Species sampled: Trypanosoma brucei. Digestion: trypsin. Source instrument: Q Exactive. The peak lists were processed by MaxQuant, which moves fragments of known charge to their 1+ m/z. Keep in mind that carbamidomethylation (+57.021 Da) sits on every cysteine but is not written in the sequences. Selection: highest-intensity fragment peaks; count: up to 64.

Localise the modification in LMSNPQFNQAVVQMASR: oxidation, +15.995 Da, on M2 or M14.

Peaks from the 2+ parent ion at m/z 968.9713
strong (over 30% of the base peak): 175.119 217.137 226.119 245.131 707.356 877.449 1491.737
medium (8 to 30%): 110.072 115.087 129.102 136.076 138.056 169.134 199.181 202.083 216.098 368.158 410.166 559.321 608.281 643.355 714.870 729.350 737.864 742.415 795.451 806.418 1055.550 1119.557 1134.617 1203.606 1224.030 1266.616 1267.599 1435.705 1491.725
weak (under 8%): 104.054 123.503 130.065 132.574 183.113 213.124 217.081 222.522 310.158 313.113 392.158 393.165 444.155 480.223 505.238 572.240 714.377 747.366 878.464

Position of the modification: M14. Written out: LMSNPQFNQAVVQM[Oxidation]ASR. The ion evidence from b2 at 245.131, y6 at 707.356 and y13 at 1491.737 matches a modified M14 and not a modification on M2.

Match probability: 99%
Fragment assignments:
immonium M	104.054
y1	175.119
int(SN)	202.083
a2	217.137
int(PQ)	226.119
b2	245.131
y4	480.223
y5	608.281
y6-CH4SO	643.355
y6	707.356
y13-NH3²⁺	737.864
y7-CH4SO	742.415
y7	806.418
y8	877.449
y10	1119.557
y11	1266.616
y13	1491.737